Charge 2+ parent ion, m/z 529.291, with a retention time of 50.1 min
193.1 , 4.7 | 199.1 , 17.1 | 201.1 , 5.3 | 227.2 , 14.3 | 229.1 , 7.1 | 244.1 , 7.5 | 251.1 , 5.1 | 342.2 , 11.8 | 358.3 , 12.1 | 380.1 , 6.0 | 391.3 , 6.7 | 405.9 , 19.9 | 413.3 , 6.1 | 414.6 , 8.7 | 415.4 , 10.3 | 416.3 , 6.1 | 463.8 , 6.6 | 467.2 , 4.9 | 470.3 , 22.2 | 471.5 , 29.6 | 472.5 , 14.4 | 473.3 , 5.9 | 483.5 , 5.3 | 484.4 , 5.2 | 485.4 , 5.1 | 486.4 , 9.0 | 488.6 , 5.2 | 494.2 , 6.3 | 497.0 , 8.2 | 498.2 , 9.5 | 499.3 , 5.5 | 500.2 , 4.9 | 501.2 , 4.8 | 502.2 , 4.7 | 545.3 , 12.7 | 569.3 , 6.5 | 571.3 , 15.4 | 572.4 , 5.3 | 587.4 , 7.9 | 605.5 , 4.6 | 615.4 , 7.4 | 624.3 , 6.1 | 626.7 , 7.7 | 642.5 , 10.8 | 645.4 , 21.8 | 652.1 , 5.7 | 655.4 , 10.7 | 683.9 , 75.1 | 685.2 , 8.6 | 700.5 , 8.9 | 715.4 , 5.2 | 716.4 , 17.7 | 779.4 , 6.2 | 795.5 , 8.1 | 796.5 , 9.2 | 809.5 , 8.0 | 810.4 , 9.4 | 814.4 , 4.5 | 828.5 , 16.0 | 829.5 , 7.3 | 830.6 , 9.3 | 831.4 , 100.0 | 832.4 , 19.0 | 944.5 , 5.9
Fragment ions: 199.1 -> a2 | 227.2 -> b2 or y2-NH3 | 244.1 -> y2 | 342.2 -> b3 | 358.3 -> y3 | 413.3 -> b4 | 471.5 -> y4 | 569.3 -> b5-H2O | 587.4 -> b5 | 645.4 -> y5 | 700.5 -> b6 | 716.4 -> y6 | 796.5 -> b7-H2O | 831.4 -> y7 | 832.4 -> y7 isotope | 944.5 -> y8
Peptide matches: {"LLDAC(+71.04)INPK": "90%"}
PTMs: propionamide on C5
Elemental formula: C46H80N12O14S
Bonds covered: 7 of 8
Order taken from the database: P8-K9

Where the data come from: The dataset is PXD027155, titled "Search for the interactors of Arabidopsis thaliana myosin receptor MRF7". The sample material stems from Arabidopsis thaliana. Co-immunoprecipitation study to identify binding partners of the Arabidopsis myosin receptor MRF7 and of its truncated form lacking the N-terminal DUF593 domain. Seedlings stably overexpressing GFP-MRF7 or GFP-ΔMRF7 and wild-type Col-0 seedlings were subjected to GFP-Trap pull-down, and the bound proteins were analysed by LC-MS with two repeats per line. The sample: strain: Col-0; material: whole seedlings; genotype: overexpression of GFP-ΔMRF7 (lacking DUF593); treatment: GFP-Trap pull-down; time: 2 weeks; medium: half-strength MS agar; extract: GFP-Trap co-immunoprecipitate, in-gel trypsin digest. Digestion: trypsin. Mass spectrometer LTQ Orbitrap Velos, fragmentation CID. Fragment tolerance: 0.5 m/z.